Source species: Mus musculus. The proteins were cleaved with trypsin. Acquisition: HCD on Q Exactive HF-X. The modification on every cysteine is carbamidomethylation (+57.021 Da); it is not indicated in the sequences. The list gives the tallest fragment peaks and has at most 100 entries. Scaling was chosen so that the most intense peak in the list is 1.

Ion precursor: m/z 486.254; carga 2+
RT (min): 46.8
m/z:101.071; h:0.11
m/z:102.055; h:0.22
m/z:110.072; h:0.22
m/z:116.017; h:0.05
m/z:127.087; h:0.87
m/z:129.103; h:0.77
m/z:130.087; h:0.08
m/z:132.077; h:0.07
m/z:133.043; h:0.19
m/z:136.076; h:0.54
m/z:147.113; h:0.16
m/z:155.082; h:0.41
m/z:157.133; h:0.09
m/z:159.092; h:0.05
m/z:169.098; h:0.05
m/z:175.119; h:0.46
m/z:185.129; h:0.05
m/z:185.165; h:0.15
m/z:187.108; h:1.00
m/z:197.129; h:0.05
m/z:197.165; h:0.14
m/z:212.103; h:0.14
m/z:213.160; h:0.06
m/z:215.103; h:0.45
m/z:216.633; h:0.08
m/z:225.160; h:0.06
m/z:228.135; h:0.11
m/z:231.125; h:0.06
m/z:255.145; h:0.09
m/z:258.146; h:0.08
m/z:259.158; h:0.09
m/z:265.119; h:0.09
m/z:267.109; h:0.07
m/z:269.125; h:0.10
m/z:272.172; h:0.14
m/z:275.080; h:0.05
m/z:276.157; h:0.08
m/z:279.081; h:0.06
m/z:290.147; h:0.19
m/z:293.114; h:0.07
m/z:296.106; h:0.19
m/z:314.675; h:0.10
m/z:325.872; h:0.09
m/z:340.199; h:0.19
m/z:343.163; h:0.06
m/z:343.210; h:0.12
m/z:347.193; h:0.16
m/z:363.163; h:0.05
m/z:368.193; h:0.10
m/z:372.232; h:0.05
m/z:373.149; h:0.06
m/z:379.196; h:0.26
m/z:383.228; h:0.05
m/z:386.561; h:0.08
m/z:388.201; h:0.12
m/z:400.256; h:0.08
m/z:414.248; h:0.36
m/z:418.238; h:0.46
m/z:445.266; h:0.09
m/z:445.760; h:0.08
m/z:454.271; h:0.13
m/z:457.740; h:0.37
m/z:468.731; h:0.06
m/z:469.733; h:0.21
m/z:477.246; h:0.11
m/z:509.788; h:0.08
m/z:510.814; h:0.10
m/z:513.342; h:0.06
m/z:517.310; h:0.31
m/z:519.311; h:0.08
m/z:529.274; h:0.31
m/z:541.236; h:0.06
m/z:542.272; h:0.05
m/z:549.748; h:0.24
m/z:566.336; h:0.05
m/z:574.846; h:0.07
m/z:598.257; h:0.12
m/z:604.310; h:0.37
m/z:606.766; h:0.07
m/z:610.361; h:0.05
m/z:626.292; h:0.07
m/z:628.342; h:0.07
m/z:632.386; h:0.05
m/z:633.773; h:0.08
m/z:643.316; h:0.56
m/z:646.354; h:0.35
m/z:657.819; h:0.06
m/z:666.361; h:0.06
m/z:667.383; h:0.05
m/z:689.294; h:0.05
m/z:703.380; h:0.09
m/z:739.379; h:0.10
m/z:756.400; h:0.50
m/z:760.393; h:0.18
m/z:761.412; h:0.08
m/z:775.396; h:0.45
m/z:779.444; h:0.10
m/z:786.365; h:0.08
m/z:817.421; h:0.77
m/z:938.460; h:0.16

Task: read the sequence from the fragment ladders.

The precursor ion (m/z 486.254, charge 2+) has a neutral mass of 970.493 Da.

Beginning at water plus a proton (19.018), read the y ions from the C-terminus:
y1 147.113: +128.095 = K
y2 276.157: +129.044 = E
y3 347.193: +71.036 = A
y5 604.310: +257.117 = a gap that could be A + W, or E + Q
y6 703.380: +99.070 = V
y7 760.393: +57.013 = G
y8 817.421: +57.028 = G
Between the last y ion and the whole peptide (MH+): 154.08 = a gap that could be G + P

The b series is read from the N-terminus and starts from a proton (1.007):
b2 155.082: +154.075 = a gap that could be G + P
b3 212.103: +57.021 = G
b4 269.125: +57.022 = G
b5 368.193: +99.068 = V

Together the steps give (154.075 Da)GGV(257.117 Da)AEK, with each open stretch written as its mass.

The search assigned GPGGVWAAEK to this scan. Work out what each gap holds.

154.075 Da is GP, whose residues add up to 154.074.
257.117 Da is WA, whose residues add up to 257.116.
Calculated mass 970.487 Da; observed 970.493 Da.

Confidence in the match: high
Annotation: y1 (147.113), y2 (276.157), y3 (347.193), y5 (604.310), y6 (703.380), y7 (760.393), y8 (817.421), y9 2+ (457.740), b2 (155.082), b3 (212.103), b4 (269.125), b5 (368.193), y1-H2O (129.103), y1-NH3 (130.087), y2-H2O (258.146), a2 (127.087), a5 (340.199), p-H2O 2+ (477.246), Imm-E (102.055), Imm-W (159.092)